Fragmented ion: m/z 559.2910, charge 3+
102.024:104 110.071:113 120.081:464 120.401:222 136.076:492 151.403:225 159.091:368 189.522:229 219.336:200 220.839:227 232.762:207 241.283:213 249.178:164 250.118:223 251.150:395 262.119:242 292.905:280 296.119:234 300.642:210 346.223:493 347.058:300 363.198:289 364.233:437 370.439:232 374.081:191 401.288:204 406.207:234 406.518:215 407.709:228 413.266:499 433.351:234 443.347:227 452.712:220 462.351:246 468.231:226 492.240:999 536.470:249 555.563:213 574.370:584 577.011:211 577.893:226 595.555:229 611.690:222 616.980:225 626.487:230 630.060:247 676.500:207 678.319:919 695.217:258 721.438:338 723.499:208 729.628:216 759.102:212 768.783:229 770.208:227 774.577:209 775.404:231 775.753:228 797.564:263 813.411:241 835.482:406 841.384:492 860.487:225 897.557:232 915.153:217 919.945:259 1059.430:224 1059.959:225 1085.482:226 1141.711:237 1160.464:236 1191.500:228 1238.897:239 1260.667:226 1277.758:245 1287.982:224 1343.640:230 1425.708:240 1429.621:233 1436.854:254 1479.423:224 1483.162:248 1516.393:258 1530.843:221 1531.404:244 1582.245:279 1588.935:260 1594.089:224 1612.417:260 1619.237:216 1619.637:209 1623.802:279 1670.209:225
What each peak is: y4 = 492.240; y5 = 678.319; b5 = 574.370; b3-H2O = 346.223; imm. Y = 136.076; y6 = 841.384; imm. F = 120.081; b3 = 364.233; b7 = 835.482; b2 = 251.150; imm. W = 159.091; b6 = 721.438; y3 = 363.198; y11 = 1425.708; imm. H = 110.071
Candidate peptides: {"HLLPLFNYWESTR": "99%"}
Modified residues: none
Explained intensity: 28%
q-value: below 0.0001
From protein: Uncharacterized protein (CHLRE_06g258700v5, A0A2K3DMK8)
Location: 561-573
Precursor neutral mass: 1674.851 Da
Residues the ladder does not order: H1-L2, P4-L5, S11-R13

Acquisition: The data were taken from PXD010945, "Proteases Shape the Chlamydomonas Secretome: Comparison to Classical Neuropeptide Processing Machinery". The biological material was derived from Chlamydomonas reinhardtii. Recorded for this sample: material: soluble secretome of mating gametes; extract: SDS-PAGE gel slice, tryptic digest. Peptides were generated by digestion with trypsin. The experiment used Orbitrap Fusion as its mass spectrometer.